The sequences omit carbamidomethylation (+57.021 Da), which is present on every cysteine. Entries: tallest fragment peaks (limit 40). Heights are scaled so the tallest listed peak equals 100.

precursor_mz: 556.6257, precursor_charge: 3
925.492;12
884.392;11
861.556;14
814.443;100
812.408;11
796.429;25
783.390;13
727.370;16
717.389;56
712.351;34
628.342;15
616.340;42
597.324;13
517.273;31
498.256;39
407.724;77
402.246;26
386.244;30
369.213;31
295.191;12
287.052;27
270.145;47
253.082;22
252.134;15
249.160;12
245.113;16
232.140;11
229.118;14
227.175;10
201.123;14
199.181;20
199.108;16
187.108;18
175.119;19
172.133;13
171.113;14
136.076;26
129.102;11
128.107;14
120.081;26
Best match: [Acetyl]-LNVEVDAAPTVDLNR [near certain, 99%]
Share of listed intensity explained: 66%
Bond coverage: 12 of 14
From protein: Keratin, type I cuticular Ha1 (KRT31, Q15323)
Protein positions: 209-223
Neutral mass: 1666.855 Da
Order not shown by the fragments: L1-N2, L13-N14
Fragment assignments: 128.107 a1 | 171.113 int(PT-CO) | 175.119 y1 | 199.108 int(PT) | 201.123 int(TV) | 229.118 int(VE) | 252.134 b2-H2O | 270.145 b2 | 369.213 b3 | 402.246 y3 | 407.724 y7^2 | 498.256 b4 | 517.273 y4 | 597.324 b5 | 616.340 y5 | 712.351 b6 | 717.389 y6 | 783.390 b7 | 796.429 y7-H2O | 814.443 y7

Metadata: The sample derives from Homo sapiens. The sample: strain: A549; material: cells; treatment: TNF-alpha; extract: FLAG-TNF receptor complex pull-down, in-gel digestion; method: SILAC labelling; fraction: 2. Digestion protease: trypsin. MS/MS fragmentation: HCD.